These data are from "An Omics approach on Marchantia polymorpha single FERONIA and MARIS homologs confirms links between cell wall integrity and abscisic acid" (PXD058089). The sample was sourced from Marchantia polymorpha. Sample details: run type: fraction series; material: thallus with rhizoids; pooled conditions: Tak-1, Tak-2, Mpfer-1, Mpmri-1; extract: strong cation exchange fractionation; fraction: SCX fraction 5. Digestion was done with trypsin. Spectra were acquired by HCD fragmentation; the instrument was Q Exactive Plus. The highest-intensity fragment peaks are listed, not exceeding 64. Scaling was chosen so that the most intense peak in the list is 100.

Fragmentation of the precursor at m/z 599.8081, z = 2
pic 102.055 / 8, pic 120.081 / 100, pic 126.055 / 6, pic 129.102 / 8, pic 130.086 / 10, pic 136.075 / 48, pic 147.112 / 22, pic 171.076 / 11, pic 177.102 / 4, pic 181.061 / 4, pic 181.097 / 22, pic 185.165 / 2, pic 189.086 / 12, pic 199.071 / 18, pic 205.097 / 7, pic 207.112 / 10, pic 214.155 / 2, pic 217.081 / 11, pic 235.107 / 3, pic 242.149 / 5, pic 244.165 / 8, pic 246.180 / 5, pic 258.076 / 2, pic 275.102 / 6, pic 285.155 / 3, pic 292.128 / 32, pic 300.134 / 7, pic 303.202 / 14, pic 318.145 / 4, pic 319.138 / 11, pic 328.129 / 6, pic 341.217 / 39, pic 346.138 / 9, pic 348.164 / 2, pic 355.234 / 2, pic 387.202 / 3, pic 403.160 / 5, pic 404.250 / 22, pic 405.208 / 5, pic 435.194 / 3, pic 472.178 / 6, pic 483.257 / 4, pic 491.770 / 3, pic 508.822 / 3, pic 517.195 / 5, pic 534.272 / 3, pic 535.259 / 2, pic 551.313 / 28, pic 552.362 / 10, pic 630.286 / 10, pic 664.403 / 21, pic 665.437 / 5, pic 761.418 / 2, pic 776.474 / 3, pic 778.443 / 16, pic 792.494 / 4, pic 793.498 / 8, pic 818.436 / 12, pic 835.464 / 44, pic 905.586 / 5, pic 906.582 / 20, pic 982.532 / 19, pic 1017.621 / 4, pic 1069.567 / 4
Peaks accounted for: 120.081 F immonium; 835.464 y_8; 292.128 int SFG; 551.313 y_5; 404.250 y_4; 147.112 y_1; 664.403 y_6; 982.532 y_9; 199.071 b_2-H2O; 778.443 y_7; 303.202 y_3; 818.436 y_8-NH3; 189.086 a_2; 319.138 int FGN; 217.081 b_2; 630.286 b_6-H2O; 207.112 int SF-CO; 130.086 y_1-NH3; 346.138 b_3-H2O; 102.055 a_1; 129.102 y_1-H2O; 205.097 int FG; 403.160 b_4-H2O; 246.180 y_2; 483.257 y_9-NH3²⁺; 1069.567 y_10; 177.102 int FG-CO; 235.107 int SF; 491.770 y_9²⁺; 285.155 int GNL; 761.418 y_7-NH3
What it could be:
#1 ESFGNLFTGVK - 99%
Precursor error: -1.1 ppm | Bonds covered: 10 of 10 | Protein: Uncharacterized protein (AXG93_939s1130, A0A176VP60) | Residues: 200-210 | Species: Marchantia polymorpha